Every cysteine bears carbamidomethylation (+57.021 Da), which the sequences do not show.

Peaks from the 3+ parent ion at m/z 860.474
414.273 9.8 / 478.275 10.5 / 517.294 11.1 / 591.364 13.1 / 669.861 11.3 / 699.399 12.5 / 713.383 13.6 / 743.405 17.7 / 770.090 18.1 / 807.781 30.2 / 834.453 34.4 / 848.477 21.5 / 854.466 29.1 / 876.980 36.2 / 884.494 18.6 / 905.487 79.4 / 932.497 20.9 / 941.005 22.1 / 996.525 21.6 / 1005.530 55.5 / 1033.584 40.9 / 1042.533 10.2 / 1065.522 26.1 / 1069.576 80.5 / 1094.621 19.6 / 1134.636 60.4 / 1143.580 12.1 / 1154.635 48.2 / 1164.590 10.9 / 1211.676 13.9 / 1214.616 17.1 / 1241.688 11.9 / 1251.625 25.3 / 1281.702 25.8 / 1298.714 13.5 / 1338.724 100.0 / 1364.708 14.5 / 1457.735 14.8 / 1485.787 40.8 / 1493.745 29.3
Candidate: SALGLKEQGPLFGFTKANELFVGR
How sure: almost certain
Mods: none | Share of listed intensity explained: 82% | Cleavages seen: 16 of 23 | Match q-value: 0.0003 | Residues whose order the peaks leave open: S1-A2, G4-L5, P10-L11, N18-E19, F21-R24
Ions assigned:
414.273 9.8 <?> / 478.275 10.5 <y4> / 517.294 11.1 <y9(2+)> / 591.364 13.1 <y5> / 669.861 11.3 <y12(2+)> / 699.399 12.5 <b7> / 713.383 13.6 <?> / 743.405 17.7 <y13(2+)> / 770.090 18.1 <y21(3+)> / 807.781 30.2 <y22(3+)> / 834.453 34.4 <y7> / 848.477 21.5 <y15(2+)> / 854.466 29.1 <prec-H2O(3+)> / 876.980 36.2 <y16(2+)> / 884.494 18.6 <b9> / 905.487 79.4 <y8> / 932.497 20.9 <y17-NH3(2+)> / 941.005 22.1 <y17(2+)> / 996.525 21.6 <y18-H2O(2+)> / 1005.530 55.5 <y18(2+)> / 1033.584 40.9 <y9> / 1042.533 10.2 <?> / 1065.522 26.1 <?> / 1069.576 80.5 <y19(2+)> / 1094.621 19.6 <b11> / 1134.636 60.4 <y10> / 1143.580 12.1 <?> / 1154.635 48.2 <y21(2+)> / 1164.590 10.9 <?> / 1211.676 13.9 <?> / 1214.616 17.1 <?> / 1241.688 11.9 <b12> / 1251.625 25.3 <?> / 1281.702 25.8 <y11> / 1298.714 13.5 <b13> / 1338.724 100.0 <y12> / 1364.708 14.5 <?> / 1457.735 14.8 <?> / 1485.787 40.8 <y13> / 1493.745 29.3 <?>

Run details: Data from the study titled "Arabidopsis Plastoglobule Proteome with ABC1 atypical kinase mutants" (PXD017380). This one is from Arabidopsis thaliana. Sample details: strain: Col-0; time: 2.5 weeks growth; medium: soil, 16 hour photoperiod. Peptides were generated by digestion with trypsin. The measurements were made on Q Exactive.